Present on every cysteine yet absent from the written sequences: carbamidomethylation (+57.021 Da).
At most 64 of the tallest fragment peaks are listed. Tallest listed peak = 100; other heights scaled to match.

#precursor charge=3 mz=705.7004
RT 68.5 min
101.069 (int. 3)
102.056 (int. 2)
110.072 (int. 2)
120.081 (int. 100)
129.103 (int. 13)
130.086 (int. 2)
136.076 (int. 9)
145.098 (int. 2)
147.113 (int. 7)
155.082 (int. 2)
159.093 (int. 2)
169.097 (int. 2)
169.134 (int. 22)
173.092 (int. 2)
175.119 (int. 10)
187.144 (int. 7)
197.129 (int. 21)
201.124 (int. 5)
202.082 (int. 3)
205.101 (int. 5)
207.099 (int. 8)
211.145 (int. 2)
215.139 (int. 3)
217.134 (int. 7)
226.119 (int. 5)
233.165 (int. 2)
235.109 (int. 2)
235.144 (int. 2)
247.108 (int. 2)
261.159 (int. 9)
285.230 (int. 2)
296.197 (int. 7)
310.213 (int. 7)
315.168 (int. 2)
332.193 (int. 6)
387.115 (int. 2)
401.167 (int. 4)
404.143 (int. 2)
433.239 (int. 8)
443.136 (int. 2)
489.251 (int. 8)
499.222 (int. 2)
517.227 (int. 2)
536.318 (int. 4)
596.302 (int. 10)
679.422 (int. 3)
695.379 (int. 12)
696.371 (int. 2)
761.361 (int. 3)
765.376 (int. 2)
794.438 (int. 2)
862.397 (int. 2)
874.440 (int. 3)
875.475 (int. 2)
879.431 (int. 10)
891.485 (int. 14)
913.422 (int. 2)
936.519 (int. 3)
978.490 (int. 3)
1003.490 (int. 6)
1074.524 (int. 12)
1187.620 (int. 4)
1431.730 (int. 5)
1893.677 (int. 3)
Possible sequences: {"LSNSDISGGVFFPVVYTANK": "almost certain"}
PTMs: none
Cleavages seen: 11 of 19
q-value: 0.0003
Peak annotations:
101.069 (int. 3) "?"
102.056 (int. 2) "?"
110.072 (int. 2) "?"
120.081 (int. 100) "F immonium"
129.103 (int. 13) "y1-H2O"
130.086 (int. 2) "y1-NH3"
136.076 (int. 9) "Y immonium"
145.098 (int. 2) "internal TA-CO"
147.113 (int. 7) "y1"
155.082 (int. 2) "internal TA-H2O"
159.093 (int. 2) "?"
169.097 (int. 2) "?"
169.134 (int. 22) "internal PV-CO"
173.092 (int. 2) "internal TA"
175.119 (int. 10) "?"
187.144 (int. 7) "?"
197.129 (int. 21) "internal PV"
201.124 (int. 5) "b2"
202.082 (int. 3) "internal SN"
205.101 (int. 5) "?"
207.099 (int. 8) "?"
211.145 (int. 2) "?"
215.139 (int. 3) "?"
217.134 (int. 7) "?"
226.119 (int. 5) "?"
233.165 (int. 2) "?"
235.109 (int. 2) "?"
235.144 (int. 2) "?"
247.108 (int. 2) "?"
261.159 (int. 9) "y2"
285.230 (int. 2) "?"
296.197 (int. 7) "internal PVV"
310.213 (int. 7) "?"
315.168 (int. 2) "b3"
332.193 (int. 6) "y3"
387.115 (int. 2) "?"
401.167 (int. 4) "?"
404.143 (int. 2) "internal SNSD"
433.239 (int. 8) "y4"
443.136 (int. 2) "?"
489.251 (int. 8) "?"
499.222 (int. 2) "b5-H2O"
517.227 (int. 2) "b5"
536.318 (int. 4) "?"
596.302 (int. 10) "y5"
679.422 (int. 3) "?"
695.379 (int. 12) "y6"
696.371 (int. 2) "?"
761.361 (int. 3) "?"
765.376 (int. 2) "?"
794.438 (int. 2) "y7"
862.397 (int. 2) "?"
874.440 (int. 3) "?"
875.475 (int. 2) "?"
879.431 (int. 10) "?"
891.485 (int. 14) "y8"
913.422 (int. 2) "b10-NH3"
936.519 (int. 3) "?"
978.490 (int. 3) "?"
1003.490 (int. 6) "?"
1074.524 (int. 12) "?"
1187.620 (int. 4) "?"
1431.730 (int. 5) "?"
1893.677 (int. 3) "?"

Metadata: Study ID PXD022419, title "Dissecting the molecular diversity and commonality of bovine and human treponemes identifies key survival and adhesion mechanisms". Recorded for this sample: material: cell pellet. The peptides result from digestion with trypsin. The data come from Q Exactive.